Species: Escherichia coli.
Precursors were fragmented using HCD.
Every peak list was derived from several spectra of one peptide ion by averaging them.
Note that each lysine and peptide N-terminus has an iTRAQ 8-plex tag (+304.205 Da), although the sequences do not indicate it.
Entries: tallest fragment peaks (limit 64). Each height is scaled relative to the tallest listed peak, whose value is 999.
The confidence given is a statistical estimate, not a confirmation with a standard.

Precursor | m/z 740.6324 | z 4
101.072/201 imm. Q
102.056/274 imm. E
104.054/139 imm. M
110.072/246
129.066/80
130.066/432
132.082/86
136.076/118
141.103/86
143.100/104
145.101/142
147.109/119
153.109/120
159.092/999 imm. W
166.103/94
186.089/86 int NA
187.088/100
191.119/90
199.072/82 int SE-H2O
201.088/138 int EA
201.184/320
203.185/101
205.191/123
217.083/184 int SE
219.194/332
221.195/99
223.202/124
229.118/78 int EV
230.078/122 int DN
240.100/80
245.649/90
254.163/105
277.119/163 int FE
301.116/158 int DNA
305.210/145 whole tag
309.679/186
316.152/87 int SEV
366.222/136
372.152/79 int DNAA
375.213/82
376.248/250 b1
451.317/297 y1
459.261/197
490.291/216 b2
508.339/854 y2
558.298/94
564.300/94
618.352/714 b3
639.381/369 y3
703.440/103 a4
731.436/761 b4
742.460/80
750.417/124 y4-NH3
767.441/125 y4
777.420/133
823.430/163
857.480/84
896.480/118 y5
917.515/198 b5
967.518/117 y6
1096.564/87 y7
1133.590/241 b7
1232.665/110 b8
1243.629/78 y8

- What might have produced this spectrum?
  - ANQLWSEVLDNAAFEAEQMGK, probability 99%

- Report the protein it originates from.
  Sensor histidine kinase CpxA (cpxA, P0AE82), residues 310 to 330.

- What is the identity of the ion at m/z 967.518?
  The annotation at m/z 967.518 is y6, which stands for the last 6 residues (AEQMGK), charge 1+.

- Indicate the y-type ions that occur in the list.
  y1, y2, y3, y4, y5, y6, y7 and y8.